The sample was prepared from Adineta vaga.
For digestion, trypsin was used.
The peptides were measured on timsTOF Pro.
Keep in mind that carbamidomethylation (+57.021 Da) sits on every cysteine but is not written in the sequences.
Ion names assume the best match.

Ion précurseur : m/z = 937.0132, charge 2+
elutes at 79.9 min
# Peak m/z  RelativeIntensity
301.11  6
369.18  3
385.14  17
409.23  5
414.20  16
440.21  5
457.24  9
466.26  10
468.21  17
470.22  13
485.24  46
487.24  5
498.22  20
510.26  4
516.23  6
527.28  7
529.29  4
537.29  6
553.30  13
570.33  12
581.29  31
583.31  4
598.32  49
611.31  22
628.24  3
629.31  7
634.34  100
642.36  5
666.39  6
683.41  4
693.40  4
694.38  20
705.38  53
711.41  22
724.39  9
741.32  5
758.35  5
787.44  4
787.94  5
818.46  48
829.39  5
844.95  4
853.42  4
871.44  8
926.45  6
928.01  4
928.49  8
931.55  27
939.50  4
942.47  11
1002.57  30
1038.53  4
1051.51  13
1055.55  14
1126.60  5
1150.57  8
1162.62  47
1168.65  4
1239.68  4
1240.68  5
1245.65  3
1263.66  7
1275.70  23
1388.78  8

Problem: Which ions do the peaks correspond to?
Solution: internal-DNA = 301.11; y3 = 409.23; b4 = 414.20; a5 = 457.24; b5-NH3 = 468.21; b5 = 485.24; y5 = 537.29; a6 = 570.33; b6-NH3 = 581.29; b6 = 598.32; y6 = 634.34; a7 = 683.41; b7-H2O = 693.40; b7-NH3 = 694.38; y7 = 705.38; b7 = 711.41; y15²⁺ = 787.44; y15²⁺ M+1 = 787.94; y8 = 818.46; y16²⁺ = 844.95; b8-H2O = 853.42; b8 = 871.44; parent-H2O²⁺ = 928.01; parent-NH3²⁺ = 928.49; y9 = 931.55; b9 = 942.47; b10-NH3 = 1038.53; b10 = 1055.55; y11 = 1162.62; b11 = 1168.65; b12 = 1239.68; b12 M+1 = 1240.68; y12 = 1275.70; y13 = 1388.78

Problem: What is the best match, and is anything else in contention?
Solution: ALDNALICAILAPAGPHR (secure)

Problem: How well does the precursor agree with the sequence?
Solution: From the calculated m/z, 937.0093, an error of +4.2 ppm follows.